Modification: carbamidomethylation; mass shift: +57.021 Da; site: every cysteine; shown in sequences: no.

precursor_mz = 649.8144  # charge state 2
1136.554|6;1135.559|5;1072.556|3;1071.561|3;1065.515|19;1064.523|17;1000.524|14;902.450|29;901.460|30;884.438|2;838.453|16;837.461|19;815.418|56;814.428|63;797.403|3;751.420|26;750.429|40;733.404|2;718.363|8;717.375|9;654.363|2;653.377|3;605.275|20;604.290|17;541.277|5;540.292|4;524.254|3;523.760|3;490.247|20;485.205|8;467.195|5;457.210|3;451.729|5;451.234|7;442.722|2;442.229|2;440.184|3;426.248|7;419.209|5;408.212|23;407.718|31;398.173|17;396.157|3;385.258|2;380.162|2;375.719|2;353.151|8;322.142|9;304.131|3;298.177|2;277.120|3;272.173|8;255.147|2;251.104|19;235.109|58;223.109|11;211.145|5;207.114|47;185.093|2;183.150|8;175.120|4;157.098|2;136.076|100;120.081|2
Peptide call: YAYSPLNAM(ox)PR, probability 99%
Formula: C58H87N15O17S
Cleavages seen: 10 of 10
Source protein: Histone-lysine N-methyltransferase SETD5 (SETD5, Q9C0A6)
Position in protein: 985-995
Species: Homo sapiens
Interpreted peaks: y1+ +R = 175.12; y2+ +P = 272.17; y3+ +M(ox) = 419.21; y4+ +A = 490.25; y5+ +N = 604.29; y6+ +L = 717.38; y7+ +P = 814.43; y7++ = 407.72; y8+ +S = 901.46; y8++ = 451.23; y9+ +Y = 1064.52; y10+ +A = 1135.56; b2+ +YA = 235.11; b3+ +Y = 398.17; b4+ +S = 485.21; y2-NH3+ = 255.15; y4-CH4SO+ = 426.25; y5-CH4SO+ = 540.29; y6-CH4SO+ = 653.38; y7-CH4SO+ = 750.43; y7-NH3+ = 797.40; y7-CH4SO++ = 375.72; y8-CH4SO+ = 837.46; y8-NH3+ = 884.44; y8-H2O++ = 442.23; y8-NH3++ = 442.72; y9-CH4SO+ = 1000.52; y9-H2O++ = 523.76; y9-NH3++ = 524.25; y10-CH4SO+ = 1071.56; b3-H2O+ = 380.16; b4-H2O+ = 467.20; a2+ = 207.11; a4+ = 457.21; int. SP-CO = 157.10; int. PL-CO = 183.15; int. SP = 185.09; int. PL = 211.15; int. YS-CO = 223.11; int. YS = 251.10; int. SPL = 298.18; int. AYS-H2O = 304.13; int. AYS = 322.14; imm(Y) = 136.08; y10-CH4SO+ M+1 = 1072.56; y10+ M+1 = 1136.55

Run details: The sample analysed here came from Homo sapiens. Sample details: strain: HEK293T; material: cells, anti-FLAG immunoprecipitate (SETD5 gel band); genotype: Flag-SETD5 and OGT overexpression; treatment: Thiamet-G (OGA inhibitor); extract: anti-FLAG immunoprecipitation, in-gel tryptic digest. The proteins underwent trypsin digestion. Measured on Orbitrap Fusion Lumos (HCD).